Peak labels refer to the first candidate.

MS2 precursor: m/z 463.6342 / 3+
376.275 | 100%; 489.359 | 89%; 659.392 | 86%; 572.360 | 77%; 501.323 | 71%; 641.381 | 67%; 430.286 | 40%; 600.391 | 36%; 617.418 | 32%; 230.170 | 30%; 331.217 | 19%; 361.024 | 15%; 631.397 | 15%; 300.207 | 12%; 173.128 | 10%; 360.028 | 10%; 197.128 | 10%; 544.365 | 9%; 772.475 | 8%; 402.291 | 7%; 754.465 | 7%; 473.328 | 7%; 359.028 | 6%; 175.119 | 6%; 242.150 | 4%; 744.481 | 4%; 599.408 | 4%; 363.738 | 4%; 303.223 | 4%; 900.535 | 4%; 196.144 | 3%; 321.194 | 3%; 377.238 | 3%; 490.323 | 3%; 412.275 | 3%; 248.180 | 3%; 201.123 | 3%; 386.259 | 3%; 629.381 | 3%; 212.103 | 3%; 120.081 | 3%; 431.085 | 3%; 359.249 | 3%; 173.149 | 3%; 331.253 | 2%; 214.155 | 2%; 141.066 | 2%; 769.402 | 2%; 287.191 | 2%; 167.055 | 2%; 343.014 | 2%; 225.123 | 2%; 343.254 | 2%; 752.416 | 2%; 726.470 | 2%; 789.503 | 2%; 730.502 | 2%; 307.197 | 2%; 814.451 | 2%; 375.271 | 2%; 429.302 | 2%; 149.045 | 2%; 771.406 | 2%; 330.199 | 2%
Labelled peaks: 376.275 -> y1, 489.359 -> y2, 617.418 -> y3, 730.502 -> y4, 331.217 -> b1, 430.286 -> b2, 501.323 -> b3, 572.360 -> b4, 659.392 -> b5, 772.475 -> b6, 900.535 -> b7, 359.249 -> y1-NH3, 599.408 -> y3-H2O, 600.391 -> y3-NH3, 412.275 -> b2-H2O, 641.381 -> b5-H2O, 754.465 -> b6-H2O, 303.223 -> a1, 402.291 -> a2, 473.328 -> a3, 544.365 -> a4, 631.397 -> a5, 744.481 -> a6, 173.128 -> internal-SL-CO, 201.123 -> internal-SL, 214.155 -> internal-LQ-CO, 242.150 -> internal-LQ, 230.170 -> whole tag
Putative peptide: (+229.16)-TVAASLQLK(+229.16)
Confidence: 0.99
Modified residues: a TMT 6/10/11-plex tag on the N-terminus and a TMT 6/10/11-plex tag on K9 | Calculated monoisotopic mass: 1387.8804 Da | Share of listed intensity explained: 85% | Bond coverage: 8 of 8 | Taxon: Drosophila melanogaster | Observed mass: 1387.881 Da | Residues the ladder does not order: none

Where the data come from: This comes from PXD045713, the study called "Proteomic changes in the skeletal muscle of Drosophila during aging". The sample was taken from Drosophila melanogaster. Sample details: run type: fraction series; strain: w1118; material: thorax (skeletal muscle), male; mixed conditions: age 1 week and 8 weeks; fraction: 8. The protease used was trypsin. These are HCD spectra acquired on Orbitrap Fusion.